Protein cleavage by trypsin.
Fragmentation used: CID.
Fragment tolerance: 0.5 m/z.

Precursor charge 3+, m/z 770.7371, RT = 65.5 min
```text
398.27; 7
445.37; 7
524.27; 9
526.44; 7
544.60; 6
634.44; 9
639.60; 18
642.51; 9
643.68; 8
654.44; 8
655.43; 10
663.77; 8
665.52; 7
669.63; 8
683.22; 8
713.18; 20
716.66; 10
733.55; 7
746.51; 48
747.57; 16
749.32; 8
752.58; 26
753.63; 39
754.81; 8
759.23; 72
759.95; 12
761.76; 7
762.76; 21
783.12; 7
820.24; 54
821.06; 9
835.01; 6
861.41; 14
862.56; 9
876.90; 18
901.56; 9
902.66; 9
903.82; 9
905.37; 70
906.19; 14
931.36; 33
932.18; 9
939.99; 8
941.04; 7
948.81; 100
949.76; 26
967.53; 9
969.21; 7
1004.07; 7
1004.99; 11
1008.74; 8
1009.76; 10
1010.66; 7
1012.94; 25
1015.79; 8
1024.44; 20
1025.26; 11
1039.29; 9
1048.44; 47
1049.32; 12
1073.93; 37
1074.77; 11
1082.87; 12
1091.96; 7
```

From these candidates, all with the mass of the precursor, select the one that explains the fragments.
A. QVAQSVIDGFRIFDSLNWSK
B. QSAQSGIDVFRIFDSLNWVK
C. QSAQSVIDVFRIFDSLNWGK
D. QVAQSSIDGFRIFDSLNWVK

Best fit: B
Matched b and y ions per candidate: 3 for A, 16 for B, 8 for C and 9 for D.

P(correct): 99%
Ion assignments: 398.27 -> b4-NH3; 639.60 -> y10 2+; 713.18 -> y11 2+; 746.51 -> y6; 747.57 -> y6 13C; 762.76 -> y12 2+; 783.12 -> b14 2+; 820.24 -> y13 2+; 861.41 -> y7; 862.56 -> y7 13C; 876.90 -> y14 2+; 905.37 -> y15 2+; 948.81 -> y16 2+; 1012.94 -> y17 2+; 1048.44 -> y18 2+; 1082.87 -> b19 2+ or y19-H2O 2+